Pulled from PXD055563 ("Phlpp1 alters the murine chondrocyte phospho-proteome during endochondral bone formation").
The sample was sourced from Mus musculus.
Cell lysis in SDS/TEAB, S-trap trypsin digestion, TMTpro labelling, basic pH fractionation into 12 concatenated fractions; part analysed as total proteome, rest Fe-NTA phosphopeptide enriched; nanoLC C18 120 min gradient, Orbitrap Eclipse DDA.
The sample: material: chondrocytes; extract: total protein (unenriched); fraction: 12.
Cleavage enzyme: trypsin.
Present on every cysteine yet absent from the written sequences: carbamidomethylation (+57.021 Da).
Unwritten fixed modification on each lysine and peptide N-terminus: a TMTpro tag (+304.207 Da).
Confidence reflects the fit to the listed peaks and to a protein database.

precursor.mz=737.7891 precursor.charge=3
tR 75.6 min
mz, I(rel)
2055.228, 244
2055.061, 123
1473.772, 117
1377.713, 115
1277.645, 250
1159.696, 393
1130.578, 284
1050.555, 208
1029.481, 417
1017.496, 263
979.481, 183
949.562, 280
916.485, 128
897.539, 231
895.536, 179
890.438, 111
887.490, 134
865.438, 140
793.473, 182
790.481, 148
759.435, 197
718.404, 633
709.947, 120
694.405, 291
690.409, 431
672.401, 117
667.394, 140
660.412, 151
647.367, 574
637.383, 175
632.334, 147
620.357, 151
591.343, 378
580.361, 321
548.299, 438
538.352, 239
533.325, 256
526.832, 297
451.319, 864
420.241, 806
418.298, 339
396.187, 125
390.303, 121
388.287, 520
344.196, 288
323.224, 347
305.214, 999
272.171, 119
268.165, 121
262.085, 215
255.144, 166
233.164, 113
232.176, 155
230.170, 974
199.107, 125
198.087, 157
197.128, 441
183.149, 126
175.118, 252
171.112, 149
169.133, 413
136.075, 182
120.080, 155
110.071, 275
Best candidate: DLSKPIGVVNEK, near certain, 99%
Modified residues: only the fixed ones; Cleavages seen: 10 of 11; Species: Mus musculus; Neutral mass: 2210.345 Da; Order not shown by the fragments: P5-I6
Marked peaks: 451.319 (y1 +K) | 580.361 (y2 +E) | 694.405 (y3 +N) | 793.473 (y4 +V) | 949.562 (y6 +GV) | 1159.696 (y8 +PI) | 420.241 (b1 +D) | 533.325 (b2 +L) | 620.357 (b3 +S) | 526.832 (b4++ +K) | 660.412 (b7++ +PIG) | 709.947 (b8++ +V) | 268.165 (internal-PIG) | 305.214 (tag ion)
Probably mixed in: ATNVVM[Oxidation]NYSEIESK [z=3] - 538.352 (y2) | 591.343 (b3) | 667.394 (y3) | 690.409 (b4) | 1050.555 (b7)